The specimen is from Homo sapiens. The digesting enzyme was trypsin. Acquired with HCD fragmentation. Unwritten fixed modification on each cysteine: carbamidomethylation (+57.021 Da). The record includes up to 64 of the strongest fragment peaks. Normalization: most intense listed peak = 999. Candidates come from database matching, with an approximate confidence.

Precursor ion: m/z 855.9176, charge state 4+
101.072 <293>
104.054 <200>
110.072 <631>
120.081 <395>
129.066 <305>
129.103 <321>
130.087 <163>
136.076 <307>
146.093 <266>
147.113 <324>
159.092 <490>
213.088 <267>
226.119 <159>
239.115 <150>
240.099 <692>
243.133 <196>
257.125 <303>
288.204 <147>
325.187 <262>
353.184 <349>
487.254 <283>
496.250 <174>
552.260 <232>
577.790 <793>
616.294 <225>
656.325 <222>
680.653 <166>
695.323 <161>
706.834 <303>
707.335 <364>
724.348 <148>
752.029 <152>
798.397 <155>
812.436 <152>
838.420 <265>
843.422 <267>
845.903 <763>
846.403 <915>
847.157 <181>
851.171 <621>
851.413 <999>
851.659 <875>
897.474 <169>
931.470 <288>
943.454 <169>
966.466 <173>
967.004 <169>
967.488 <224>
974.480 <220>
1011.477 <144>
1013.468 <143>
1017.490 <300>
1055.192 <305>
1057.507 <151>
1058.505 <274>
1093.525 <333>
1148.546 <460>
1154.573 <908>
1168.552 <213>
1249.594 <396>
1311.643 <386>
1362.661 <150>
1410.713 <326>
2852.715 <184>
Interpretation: QQIEELENHLATQANNSHITPQDLSMAMQK with an M+1 precursor
Estimated probability: 85%
Calculated monoisotopic mass: 3418.6246 Da
Backbone bonds with an ion: 11 of 29
Protein: Nucleoporin p58/p45 (NUP58, Q9BVL2)
Location: 362-391
Species: Homo sapiens
Precursor neutral mass: 3419.641 Da (M+1 peak)
Annotation: 101.072 a1; 104.054 M immonium; 110.072 H immonium; 129.103 y1-18; 130.087 y1-17; 147.113 y1; 239.115 b2-18; 240.099 b2-17; 257.125 b2; 353.184 b3-17; 552.260 b9-18(2+); 616.294 y11-18(2+); 695.323 y6; 724.348 b19(3+); 851.171 precursor-18(4+); 851.413 precursor-17(4+); 851.659 precursor-17(4+) isotope; 931.470 y25(3+); 943.454 y17(2+); 966.466 b8-18; 974.480 y26(3+); 1017.490 y27(3+); 1055.192 y28(3+); 1093.525 y20(2+); 1148.546 y10; 1249.594 y11; 1362.661 y12